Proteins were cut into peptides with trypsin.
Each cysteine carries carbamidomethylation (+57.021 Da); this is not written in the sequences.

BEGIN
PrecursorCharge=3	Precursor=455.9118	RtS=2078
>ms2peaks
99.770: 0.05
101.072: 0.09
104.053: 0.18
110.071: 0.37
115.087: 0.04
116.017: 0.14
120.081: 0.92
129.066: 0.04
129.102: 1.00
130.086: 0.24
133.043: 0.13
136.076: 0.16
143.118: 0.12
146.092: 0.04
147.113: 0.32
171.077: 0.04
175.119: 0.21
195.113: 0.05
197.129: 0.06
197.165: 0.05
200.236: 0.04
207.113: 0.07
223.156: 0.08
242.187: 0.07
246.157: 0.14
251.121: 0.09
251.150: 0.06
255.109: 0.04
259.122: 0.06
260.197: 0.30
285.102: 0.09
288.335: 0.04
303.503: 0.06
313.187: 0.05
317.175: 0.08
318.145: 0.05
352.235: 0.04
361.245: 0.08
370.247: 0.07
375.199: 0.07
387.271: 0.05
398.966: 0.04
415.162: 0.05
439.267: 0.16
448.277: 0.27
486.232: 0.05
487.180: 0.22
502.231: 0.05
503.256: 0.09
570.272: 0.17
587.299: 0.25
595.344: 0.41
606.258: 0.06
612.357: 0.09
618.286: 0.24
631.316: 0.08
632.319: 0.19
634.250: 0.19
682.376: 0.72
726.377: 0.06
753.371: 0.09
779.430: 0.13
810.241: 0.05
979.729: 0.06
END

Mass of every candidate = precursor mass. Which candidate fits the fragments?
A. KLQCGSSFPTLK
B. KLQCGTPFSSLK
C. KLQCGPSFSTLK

Answer: C, KLQCGPSFSTLK. The number of matched b and y ions is 7 for A, 6 for B and 10 for C.

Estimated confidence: near certain
Explained peaks:
mz,ion
147.113,y(1)
260.197,y(2)
361.245,y(3)
448.277,y(4)
595.344,y(5)
682.376,y(6)
779.430,y(7)
242.187,b(2)
370.247,b(3)
587.299,b(5)
129.102,y(1)-18
130.086,y(1)-17
352.235,b(3)-18
570.272,b(5)-17
753.371,b(7)-18
101.072,imm(Q)
120.081,imm(F)
133.043,imm(C(cam))